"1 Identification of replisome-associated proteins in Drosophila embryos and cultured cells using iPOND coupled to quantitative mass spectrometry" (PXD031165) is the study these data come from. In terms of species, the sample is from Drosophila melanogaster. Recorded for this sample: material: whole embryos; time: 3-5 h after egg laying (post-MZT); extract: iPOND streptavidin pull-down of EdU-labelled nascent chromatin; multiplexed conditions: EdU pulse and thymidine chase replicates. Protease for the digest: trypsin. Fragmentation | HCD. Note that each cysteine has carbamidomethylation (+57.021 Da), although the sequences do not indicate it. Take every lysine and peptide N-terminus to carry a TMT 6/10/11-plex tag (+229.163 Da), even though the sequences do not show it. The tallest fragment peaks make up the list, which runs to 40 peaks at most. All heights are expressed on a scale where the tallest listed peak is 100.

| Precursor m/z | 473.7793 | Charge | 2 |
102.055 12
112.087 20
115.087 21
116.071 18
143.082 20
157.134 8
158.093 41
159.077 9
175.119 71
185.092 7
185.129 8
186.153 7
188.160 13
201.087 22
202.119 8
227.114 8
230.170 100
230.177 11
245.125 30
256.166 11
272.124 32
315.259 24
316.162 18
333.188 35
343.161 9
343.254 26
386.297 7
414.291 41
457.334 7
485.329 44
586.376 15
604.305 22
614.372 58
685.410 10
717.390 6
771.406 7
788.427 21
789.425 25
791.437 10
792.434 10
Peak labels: 175.119: y1 +R; 333.188: y3 +AS; 604.305: y6 +AAE; 343.254: b1 +I; 414.291: b2 +A; 485.329: b3 +A; 614.372: b4 +E; 685.410: b5 +A; 158.093: y1-NH3; 245.125: y2-NH3; 316.162: y3-NH3; 315.259: a1; 386.297: a2; 457.334: a3; 586.376: a4; 115.087: int(AA-CO); 143.082: int(AA); 159.077: int(AS); 201.087: int(AE); 272.124: int(AAE); 343.161: int(AAEA); 102.055: imm E; 112.087: imm R-NH3; 230.170: tag ion
Rank 1: IAAEASR 99%
PTMs: only the fixed ones
Elemental formula: C37[13C]4H72N11[15N]O13
Precursor error: -0.6 ppm
Bonds covered: 6 of 6
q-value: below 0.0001
Protein match: Histone H2B (His2B, P02283)
Protein positions: 71-77
Taxon: Drosophila melanogaster
Residues whose order the peaks leave open: none